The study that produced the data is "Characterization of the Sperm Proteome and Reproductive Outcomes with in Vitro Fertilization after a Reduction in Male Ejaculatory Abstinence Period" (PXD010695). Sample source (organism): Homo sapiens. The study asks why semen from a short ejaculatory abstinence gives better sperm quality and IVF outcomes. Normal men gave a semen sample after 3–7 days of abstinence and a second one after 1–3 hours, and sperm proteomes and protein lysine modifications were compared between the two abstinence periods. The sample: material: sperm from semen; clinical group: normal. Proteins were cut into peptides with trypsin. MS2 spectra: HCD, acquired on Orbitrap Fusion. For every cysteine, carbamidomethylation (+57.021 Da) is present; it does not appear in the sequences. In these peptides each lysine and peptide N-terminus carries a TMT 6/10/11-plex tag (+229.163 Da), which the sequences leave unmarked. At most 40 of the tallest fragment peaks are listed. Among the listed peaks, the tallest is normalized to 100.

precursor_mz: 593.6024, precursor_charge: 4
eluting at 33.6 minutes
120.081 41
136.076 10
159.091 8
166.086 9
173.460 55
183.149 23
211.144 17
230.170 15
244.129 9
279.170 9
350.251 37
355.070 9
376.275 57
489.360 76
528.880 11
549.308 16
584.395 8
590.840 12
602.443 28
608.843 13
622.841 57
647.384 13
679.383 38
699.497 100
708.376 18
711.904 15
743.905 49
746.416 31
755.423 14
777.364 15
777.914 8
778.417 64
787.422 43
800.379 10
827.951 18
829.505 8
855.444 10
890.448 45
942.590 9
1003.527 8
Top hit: KM[Oxidation]FESFIESVPLLK, probability 99%
Formula: C103[13C]12H186N19[15N]3O28S
Monoisotopic mass: 2370.3841 Da
Precursor mass error: -1.5 ppm
Bond coverage: 9 of 13
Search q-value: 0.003
Source protein: cAMP-dependent protein kinase type II-alpha regulatory subunit (PRKAR2A, P13861)
Position in protein: 250-263
Taxon: Homo sapiens
Fragment matches: 376.275 (y1); 489.360 (y2); 602.443 (y3); 699.497 (y4); 350.251 (y4²⁺); 549.308 (b5²⁺); 622.841 (b6²⁺); 679.383 (b7²⁺); 743.905 (b8²⁺); 787.422 (b9²⁺); 778.417 (b9-H2O²⁺); 827.951 (b10-H2O²⁺); 183.149 (internal PL-CO); 211.144 (internal PL); 120.081 (immonium F); 230.170 (intact tag)